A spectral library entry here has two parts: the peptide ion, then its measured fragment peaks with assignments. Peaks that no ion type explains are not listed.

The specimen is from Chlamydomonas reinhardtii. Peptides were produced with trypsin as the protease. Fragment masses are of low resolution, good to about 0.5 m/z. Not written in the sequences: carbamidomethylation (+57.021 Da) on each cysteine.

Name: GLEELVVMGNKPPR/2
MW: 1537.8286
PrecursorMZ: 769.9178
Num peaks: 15
369.22 57 y(3)+
620.58 39 y(11)++
641.36 42 b(6)+
642.43 17 b(6)+ 13C
668.45 61 y(6)+
669.38 15 y(6)+ 13C
740.51 26 b(7)+
761.12 50 parent-H2O++
799.45 63 y(7)+
800.42 25 y(7)+ 13C
871.59 15 b(8)+
898.54 100 y(8)+
899.58 35 y(8)+ 13C
997.60 76 y(9)+
998.68 47 y(9)+ 13C
Confidence in the match: 0.99

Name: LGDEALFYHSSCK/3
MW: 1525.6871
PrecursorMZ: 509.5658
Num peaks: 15
171.13 4 b(2)+
286.17 3 b(3)+
391.36 3 y(6)++
415.26 4 b(4)+
464.85 15 y(7)++
481.28 3 y(4)+
486.18 3 b(5)+
521.44 13 y(8)++
556.94 22 y(9)++
599.39 3 b(6)+
618.37 2 y(5)+
621.43 16 y(10)++
678.81 38 y(11)++
707.50 100 y(12)++
781.33 2 y(6)+
Confidence in the match: 0.99